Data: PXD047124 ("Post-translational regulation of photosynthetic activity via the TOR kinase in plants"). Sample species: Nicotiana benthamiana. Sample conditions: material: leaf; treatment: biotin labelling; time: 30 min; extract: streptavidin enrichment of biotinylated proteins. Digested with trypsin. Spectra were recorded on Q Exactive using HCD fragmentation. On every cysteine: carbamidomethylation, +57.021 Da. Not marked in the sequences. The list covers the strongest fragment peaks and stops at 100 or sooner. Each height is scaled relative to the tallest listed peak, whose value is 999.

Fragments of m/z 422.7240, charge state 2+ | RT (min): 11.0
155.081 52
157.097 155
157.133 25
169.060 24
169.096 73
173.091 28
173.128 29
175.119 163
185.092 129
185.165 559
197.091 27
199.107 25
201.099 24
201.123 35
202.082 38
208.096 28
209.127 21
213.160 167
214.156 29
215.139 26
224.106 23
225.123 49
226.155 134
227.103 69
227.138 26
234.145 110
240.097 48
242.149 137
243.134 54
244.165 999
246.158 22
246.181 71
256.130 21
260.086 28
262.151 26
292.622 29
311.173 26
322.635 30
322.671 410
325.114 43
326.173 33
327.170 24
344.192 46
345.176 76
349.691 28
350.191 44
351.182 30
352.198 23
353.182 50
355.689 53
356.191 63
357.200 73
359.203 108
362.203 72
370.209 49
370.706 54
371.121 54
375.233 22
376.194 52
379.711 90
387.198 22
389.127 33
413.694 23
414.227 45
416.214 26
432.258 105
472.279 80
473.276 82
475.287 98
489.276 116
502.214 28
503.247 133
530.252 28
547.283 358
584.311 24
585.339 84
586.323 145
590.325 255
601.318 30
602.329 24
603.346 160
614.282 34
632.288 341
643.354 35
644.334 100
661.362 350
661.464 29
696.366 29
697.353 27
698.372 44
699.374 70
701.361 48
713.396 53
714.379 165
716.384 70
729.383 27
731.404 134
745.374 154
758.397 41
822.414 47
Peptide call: VLESGDPK, 98%
Calculated mass: 843.4338 Da | Bond coverage: 5 of 7 | Measured neutral mass: 843.433 Da
Labelled peaks: 185.165 = a2, 213.160 = b2, 226.155 = y2-H2O, 227.138 = y2-NH3, 244.165 = y2, 260.086 = int SGD, 389.127 = int ESGD, 416.214 = y4, 503.247 = y5, 614.282 = y6-H2O, 632.288 = y6, 745.374 = y7